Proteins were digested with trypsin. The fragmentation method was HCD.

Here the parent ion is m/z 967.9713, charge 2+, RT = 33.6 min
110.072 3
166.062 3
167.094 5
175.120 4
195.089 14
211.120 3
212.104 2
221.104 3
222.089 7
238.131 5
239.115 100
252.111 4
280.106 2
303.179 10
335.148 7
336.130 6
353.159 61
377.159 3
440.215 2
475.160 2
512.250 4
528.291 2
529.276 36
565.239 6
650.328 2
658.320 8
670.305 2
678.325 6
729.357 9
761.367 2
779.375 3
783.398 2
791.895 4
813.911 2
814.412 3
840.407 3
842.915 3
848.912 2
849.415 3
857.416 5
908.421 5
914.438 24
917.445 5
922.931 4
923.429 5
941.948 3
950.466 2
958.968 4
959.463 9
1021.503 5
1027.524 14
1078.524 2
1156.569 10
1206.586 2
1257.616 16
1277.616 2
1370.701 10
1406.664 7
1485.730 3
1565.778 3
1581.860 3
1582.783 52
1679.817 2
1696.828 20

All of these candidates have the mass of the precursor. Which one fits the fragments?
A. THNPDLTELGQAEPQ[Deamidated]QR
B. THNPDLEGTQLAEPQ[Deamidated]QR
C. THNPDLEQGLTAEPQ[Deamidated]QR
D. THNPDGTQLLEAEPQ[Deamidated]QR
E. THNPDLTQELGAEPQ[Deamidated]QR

Choice A (THNPDLTELGQAEPQ[Deamidated]QR). b and y ions matched: 28 for A, 20 for B, 20 for C, 18 for D and 22 for E.

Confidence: 0.95
Close rivals: THNPDLTELGQAEPQQ[Deamidated]R [0.05]
Fragment matches (best match): y1 = 175.120, y2 = 303.179, y4 = 529.276, y5 = 658.320, y6 = 729.357, y7 = 857.416, y8 = 914.438, y9 = 1027.524, y10 = 1156.569, y11 = 1257.616, y12 = 1370.701, y13 = 1485.730, y14 = 1582.783, y14++ = 791.895, y15 = 1696.828, y15++ = 848.912, y16++ = 917.445, b2 = 239.115, b3 = 353.159, b5 = 565.239, b6 = 678.325, b7 = 779.375, b8 = 908.421, b9 = 1021.503, b10 = 1078.524, b11 = 1206.586, b12 = 1277.616, b13 = 1406.664, y4-NH3 = 512.250, y15-NH3++ = 840.407, b2-H2O = 221.104, b3-H2O = 335.148, b3-NH3 = 336.130, b7-H2O = 761.367, a2 = 211.120, a6 = 650.328, p-H2O++ = 958.968, p-NH3++ = 959.463, internal-NP = 212.104, internal-HN = 252.111, internal-NPDL = 440.215, imm(H) = 110.072, y15++ 13C = 849.415